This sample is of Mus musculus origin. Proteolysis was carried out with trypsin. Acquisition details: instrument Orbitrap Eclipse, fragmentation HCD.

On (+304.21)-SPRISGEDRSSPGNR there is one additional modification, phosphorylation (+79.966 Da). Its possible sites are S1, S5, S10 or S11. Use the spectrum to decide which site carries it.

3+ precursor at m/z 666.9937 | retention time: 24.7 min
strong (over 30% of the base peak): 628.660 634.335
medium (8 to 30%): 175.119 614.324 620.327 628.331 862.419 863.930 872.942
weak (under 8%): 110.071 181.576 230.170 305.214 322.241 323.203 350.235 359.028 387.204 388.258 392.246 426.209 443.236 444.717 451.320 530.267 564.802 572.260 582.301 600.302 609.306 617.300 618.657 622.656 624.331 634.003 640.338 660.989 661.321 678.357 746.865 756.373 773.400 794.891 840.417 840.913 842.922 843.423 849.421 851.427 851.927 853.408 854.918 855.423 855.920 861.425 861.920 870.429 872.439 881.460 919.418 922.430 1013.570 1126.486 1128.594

The modification must be on S5, not on S1, to fit b3++ at 323.203 and b1 at 392.246. Checked against y7++ at 387.204, y8++ at 444.717 and y6 at 617.300: S5 fits, no fit for S10. For y7++ at 387.204, y8++ at 444.717 and y6 at 617.300, S5 gives a match and placement on S11 gives none. The site turns out to be S5: (+304.21)-SPRIS(+79.97)GEDRSSPGNR.

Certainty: 98%
Interpreted peaks: 175.119 -> y1, 305.214 -> intact tag, 323.203 -> b3++, 387.204 -> y7++, 392.246 -> b1, 426.209 -> y4-NH3, 443.236 -> y4, 444.717 -> y8++, 530.267 -> y5, 564.802 -> b8-H3PO4++, 572.260 -> y11-H3PO4++, 617.300 -> y6, 634.335 -> prec-H3PO4+++, 660.989 -> prec-H2O+++, 661.321 -> prec-NH3+++, 756.373 -> y7-NH3, 773.400 -> y7, 1013.570 -> b7-H3PO4, 1128.594 -> b8-H3PO4